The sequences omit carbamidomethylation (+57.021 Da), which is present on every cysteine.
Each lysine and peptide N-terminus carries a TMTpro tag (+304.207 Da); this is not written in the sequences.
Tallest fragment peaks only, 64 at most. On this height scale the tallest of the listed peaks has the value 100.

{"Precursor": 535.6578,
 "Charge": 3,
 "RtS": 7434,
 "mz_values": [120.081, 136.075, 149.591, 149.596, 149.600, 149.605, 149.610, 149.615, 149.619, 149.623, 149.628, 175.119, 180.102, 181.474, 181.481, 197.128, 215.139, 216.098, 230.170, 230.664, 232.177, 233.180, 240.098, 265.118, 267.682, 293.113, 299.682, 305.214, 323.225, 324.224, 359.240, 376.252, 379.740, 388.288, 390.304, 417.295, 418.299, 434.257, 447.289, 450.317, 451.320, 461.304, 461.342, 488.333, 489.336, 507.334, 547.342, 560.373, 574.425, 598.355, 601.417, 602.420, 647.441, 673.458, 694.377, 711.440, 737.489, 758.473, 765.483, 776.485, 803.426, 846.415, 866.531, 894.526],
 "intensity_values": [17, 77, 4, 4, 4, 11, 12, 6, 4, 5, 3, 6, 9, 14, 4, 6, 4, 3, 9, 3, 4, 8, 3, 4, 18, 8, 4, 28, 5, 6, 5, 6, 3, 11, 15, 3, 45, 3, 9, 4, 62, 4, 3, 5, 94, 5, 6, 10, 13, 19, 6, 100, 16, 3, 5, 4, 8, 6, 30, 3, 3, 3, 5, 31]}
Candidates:
- IALYELM(ox)K (prob. 0.99)
PTMs: oxidation on M7; Error: +0.7 ppm; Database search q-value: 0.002; Neutral mass: 1603.952 Da
Interpreted peaks: 136.075 is Y immonium; 265.118 is YE-CO internal; 267.682 is y2-CH4SO++; 293.113 is YE internal; 299.682 is y2++; 305.214 is tag ion; 390.304 is a1; 418.299 is b1; 451.320 is y1; 461.342 is a2; 489.336 is b2; 574.425 is a3; 598.355 is y2; 602.420 is b3; 647.441 is y3-CH4SO; 711.440 is y3; 737.489 is a4; 765.483 is b4; 776.485 is y4-CH4SO; 866.531 is a5; 894.526 is b5

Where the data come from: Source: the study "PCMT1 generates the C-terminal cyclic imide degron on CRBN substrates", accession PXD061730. Organisms in this study: Homo sapiens and Mus musculus. Experimental condition: run type: fraction series; material: hippocampus; tmt channels: wild type and Crbn knockout mice (4 each); fraction: 7. Cleaved with trypsin. Instrument and fragmentation method: Orbitrap Eclipse, HCD.